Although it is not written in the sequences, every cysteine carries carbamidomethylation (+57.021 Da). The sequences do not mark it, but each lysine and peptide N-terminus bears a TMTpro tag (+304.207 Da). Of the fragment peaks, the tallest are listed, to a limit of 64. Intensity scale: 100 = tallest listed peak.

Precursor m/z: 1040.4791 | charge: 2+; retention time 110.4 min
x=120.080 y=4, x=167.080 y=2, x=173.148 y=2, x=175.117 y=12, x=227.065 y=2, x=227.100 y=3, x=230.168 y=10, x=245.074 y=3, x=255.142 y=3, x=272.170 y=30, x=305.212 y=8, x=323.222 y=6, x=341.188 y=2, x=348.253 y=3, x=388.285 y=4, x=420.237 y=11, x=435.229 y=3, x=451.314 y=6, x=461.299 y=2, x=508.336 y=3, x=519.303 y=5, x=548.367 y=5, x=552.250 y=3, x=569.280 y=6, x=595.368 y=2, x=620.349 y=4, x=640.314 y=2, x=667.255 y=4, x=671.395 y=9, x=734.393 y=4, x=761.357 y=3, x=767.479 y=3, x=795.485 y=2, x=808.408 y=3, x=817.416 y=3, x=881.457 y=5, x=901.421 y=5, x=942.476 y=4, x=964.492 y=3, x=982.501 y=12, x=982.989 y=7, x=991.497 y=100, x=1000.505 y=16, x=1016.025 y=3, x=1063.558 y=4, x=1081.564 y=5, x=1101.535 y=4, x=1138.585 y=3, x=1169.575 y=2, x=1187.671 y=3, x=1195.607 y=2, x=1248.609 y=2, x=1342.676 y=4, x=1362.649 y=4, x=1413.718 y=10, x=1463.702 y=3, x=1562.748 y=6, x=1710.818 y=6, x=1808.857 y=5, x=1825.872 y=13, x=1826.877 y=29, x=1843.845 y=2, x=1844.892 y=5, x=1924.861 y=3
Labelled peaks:
y_1 +R	175.12
y_2 +P	272.17
y_5 +PMS(+79.97)	667.26
b_1 +D	420.24
b_2 +V	519.30
b_3 +T	620.35
b_4 +N	734.39
b_5 +F	881.46
b_6 +T	982.50
b_7 +V	1081.56
b_8 +G	1138.59
b_9 +G	1195.61
b_10 +F	1342.68
b_11 +A	1413.72
y_2-NH3	255.14
y_3-H3PO4	341.19
y_5-H3PO4	569.28
y_6-H3PO4	640.31
y_9-H3PO4	901.42
y_11-H3PO4	1101.54
y_12-H3PO4	1248.61
y_13-H3PO4	1362.65
y_14-H3PO4	1463.70
y_15-H3PO4	1562.75
b_6-H2O	964.49
b_7-H2O	1063.56
b_14-H3PO4	1710.82
precursor-H3PO4++	991.50
imm(F)	120.08
whole tag	305.21
Suggested sequence: DVTNFTVGGFAPMS(+79.97)PR, 90%
Chemical formula: C83[13C]7H140N21[15N]2O29PS
Bonds covered: 13 of 15
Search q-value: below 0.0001
Residues the ladder does not order: P12-S14

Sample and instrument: Organisms in this study: Homo sapiens and Bos taurus. Recorded for this sample: strain: Expi293; material: cell line tryptic peptides; treatment: pooled quench conditions; extract: phosphopeptide enriched (Zr IMAC); pooled channels: Tris, hydroxylamine, methylamine quench. Protease: trypsin. The peptide ions were fragmented by HCD; the mass spectrometer was Orbitrap Ascend.